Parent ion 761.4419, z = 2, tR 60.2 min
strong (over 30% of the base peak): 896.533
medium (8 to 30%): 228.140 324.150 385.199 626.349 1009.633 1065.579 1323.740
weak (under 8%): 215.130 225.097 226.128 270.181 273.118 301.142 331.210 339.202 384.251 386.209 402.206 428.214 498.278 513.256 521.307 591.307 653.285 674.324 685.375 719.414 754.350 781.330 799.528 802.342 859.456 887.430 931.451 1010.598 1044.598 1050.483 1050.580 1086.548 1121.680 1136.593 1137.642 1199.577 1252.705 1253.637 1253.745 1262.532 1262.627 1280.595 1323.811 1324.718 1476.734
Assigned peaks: 331.210 [y3], 896.533 [y8], 1252.705 [y11], 1323.740 [y12], 270.181 [b3], 626.349 [b6], 339.202 [int. QIP], 428.214 [int. ADQI]
Proposed peptides:
1) VVADQIPQLVQGVR [high, 90%]
PTMs: none; Elemental formula: C67H116N20O20; Matched intensity: 37%; Bond coverage: 4 of 13; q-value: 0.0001; Stretches of unproven order: D4-I6, P7-Q11, G12-R14

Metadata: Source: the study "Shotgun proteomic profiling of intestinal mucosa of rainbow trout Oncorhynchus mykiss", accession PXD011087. Species of origin: Oncorhynchus mykiss. Rainbow trout were bath-exposed to Yersinia ruckeri biotype 1 (CSF007-82) or biotype 2 (A7959-11), or mock-exposed to sterile broth, and the posterior intestinal mucosa was sampled to profile proteome changes. Pools of three fish form three biological replicates per group; these runs are the information-dependent acquisition runs at 3 days post exposure. Experimental condition: material: posterior intestinal mucosa; treatment: mock exposure (sterile tryptic soya broth); time: 3 days post exposure; extract: FASP tryptic digest. Enzymatic digestion was performed using trypsin. Recorded on TripleTOF 5600.